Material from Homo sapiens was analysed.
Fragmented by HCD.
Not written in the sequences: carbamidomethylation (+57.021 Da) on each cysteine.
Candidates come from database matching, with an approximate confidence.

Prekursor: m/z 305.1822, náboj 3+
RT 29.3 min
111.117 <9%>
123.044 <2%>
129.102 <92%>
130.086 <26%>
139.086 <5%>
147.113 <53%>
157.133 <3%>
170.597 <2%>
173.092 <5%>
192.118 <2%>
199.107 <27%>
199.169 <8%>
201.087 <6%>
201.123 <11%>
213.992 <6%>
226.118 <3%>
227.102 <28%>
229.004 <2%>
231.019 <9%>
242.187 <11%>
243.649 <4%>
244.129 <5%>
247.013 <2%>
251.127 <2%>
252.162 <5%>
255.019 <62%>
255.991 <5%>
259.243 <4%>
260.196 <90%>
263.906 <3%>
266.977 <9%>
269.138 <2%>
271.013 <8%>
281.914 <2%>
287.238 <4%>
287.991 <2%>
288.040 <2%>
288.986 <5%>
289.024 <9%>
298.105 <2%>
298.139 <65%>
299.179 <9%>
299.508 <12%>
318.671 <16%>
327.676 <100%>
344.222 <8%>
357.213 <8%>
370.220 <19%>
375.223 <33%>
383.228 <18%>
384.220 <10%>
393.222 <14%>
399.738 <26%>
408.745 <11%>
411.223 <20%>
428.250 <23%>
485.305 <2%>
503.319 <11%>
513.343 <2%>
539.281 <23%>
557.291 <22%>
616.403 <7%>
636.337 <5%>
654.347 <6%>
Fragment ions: 129.102 y1-H2O; 130.086 y1-NH3; 147.113 y1; 173.092 EA-CO internal; 199.107 a2; 201.087 EA internal; 227.102 b2; 242.187 y2-H2O; 243.649 y4-NH3++; 244.129 KD internal; 252.162 y4++; 260.196 y2; 298.139 b3; 299.179 parent-H2O+++; 299.508 parent-NH3+++; 318.671 b6-H2O++; 327.676 b6++; 344.222 y6++; 357.213 y3-H2O; 375.223 y3; 383.228 a4; 384.220 b7++; 399.738 y7-H2O++; 408.745 y7++; 411.223 b4; 428.250 ALKD internal; 485.305 y4-H2O; 503.319 y4; 616.403 y5; 636.337 b6-H2O; 654.347 b6
Proposed peptide: PEALKDIK (near certain)
Mods: none
Chemical formula: C41H72N10O13
Explained intensity: 74%
Backbone bonds with an ion: 7 of 7
Protein match: Isoleucine--tRNA ligase, cytoplasmic (IARS1, P41252)
Position in protein: 857-864
Species: Homo sapiens
Neutral mass: 912.525 Da
Residues the ladder does not order: none